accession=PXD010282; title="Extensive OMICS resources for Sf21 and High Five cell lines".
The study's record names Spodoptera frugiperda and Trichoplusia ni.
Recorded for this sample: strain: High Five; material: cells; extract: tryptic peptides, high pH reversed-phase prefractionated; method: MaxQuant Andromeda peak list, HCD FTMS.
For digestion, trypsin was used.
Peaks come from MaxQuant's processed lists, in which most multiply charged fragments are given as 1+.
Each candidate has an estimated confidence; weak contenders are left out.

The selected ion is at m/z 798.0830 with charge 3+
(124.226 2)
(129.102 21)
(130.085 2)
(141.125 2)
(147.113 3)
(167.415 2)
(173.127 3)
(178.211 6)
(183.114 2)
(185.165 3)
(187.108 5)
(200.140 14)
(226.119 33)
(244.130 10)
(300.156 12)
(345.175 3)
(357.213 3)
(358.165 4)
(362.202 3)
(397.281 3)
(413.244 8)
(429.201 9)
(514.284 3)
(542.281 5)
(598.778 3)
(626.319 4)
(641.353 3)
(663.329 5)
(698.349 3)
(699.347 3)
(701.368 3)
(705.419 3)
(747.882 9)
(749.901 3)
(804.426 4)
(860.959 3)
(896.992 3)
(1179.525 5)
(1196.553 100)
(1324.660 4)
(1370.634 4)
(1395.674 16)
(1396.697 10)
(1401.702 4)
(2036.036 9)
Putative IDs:
* GSVLEDALLVAKPSNNSATYNTK | 99%
Modified residues: none
Chemical formula: C103H170N28O37
Calculated mass: 2391.2282 Da
Error: -0.4 ppm
Explained intensity: 78%
Bonds covered: 11 of 22
Order not shown by the fragments: G1-V3, E5-A7, P13-A18, T19-Y20, N21-T22
Peak assignments: 129.102 is y1-H2O, 130.085 is y1-NH3, 147.113 is y1, 187.108 is int. SV, 200.140 is int. AK, 226.119 is b3-H2O, 244.130 is b3, 300.156 is int. DAL, 345.175 is y3-NH3, 357.213 is b4, 362.202 is y3, 397.281 is int. ALLV, 429.201 is int. LEDA, 598.778 is y11(2+), 626.319 is y5, 698.349 is y13(2+), 747.882 is y14(2+), 804.426 is y15(2+), 860.959 is y16(2+), 1179.525 is y11-NH3, 1196.553 is y11, 1324.660 is y12, 1395.674 is y13, 2036.036 is y19